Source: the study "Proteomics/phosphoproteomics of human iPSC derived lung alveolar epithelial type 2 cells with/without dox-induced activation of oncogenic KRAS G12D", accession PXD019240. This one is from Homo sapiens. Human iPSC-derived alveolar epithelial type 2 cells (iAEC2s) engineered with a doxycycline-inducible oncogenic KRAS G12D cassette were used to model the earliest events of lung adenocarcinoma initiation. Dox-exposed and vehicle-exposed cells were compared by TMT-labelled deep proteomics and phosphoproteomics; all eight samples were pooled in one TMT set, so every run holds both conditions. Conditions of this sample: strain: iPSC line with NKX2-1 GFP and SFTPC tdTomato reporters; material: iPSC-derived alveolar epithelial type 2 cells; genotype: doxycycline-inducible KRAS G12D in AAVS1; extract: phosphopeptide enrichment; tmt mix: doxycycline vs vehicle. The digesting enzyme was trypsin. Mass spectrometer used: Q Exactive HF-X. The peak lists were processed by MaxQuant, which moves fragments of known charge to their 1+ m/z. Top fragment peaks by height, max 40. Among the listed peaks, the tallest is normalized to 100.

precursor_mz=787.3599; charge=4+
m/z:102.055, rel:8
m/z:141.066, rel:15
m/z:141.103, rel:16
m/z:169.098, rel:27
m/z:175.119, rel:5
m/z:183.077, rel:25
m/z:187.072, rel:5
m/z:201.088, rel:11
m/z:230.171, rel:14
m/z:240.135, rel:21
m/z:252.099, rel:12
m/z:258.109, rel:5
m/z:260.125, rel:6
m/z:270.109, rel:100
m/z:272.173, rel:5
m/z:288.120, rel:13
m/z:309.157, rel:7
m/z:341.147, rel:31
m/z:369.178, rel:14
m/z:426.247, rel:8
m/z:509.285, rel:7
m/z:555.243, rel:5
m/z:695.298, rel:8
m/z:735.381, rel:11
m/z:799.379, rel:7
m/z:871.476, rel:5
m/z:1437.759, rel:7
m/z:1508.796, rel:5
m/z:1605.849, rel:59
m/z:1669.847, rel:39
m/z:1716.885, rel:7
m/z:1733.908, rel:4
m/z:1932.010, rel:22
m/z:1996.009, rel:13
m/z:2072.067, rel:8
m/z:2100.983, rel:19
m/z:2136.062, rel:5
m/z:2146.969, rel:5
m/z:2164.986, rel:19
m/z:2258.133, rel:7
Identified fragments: 102.055: a1, 141.103: internal AP-28, 169.098: internal AP, 175.119: y1, 183.077: b2-18, 187.072: internal EG, 201.088: b2, 230.171: tag ion, 240.135: internal APA, 258.109: internal AEG, 260.125: a3, 270.109: b3-18, 272.173: y2, 288.120: b3, 341.147: b4-18, 369.178: internal PAAE, 426.247: y4, 509.285: y5-64, 555.243: internal PAAEGE, 735.381: y7-64, 799.379: y7, 871.476: internal PASEK(+229.16)E, 1437.759: y11-64, 1508.796: y12-64, 1605.849: y13-64, 1669.847: y13, 1733.908: y14-64, 1932.010: y16-64, 1996.009: y16, 2136.062: y18-98
Suggested sequence: (+42.01)-SASAPAAEGEGT(+79.97)PTQPASEK(+229.16)EPEM(+15.99)PGPR
Confidence: 85%
Other candidates: anything else (15%)
Mods: acetylation on the N-terminus, phosphorylation on T12, a TMT 6/10/11-plex tag on K20 and oxidation on M24
Formula: C125[13C]4H206N34[15N]O52PS
Precursor mass error: -0.3 ppm
Bonds covered: 8 of 27
Species: Homo sapiens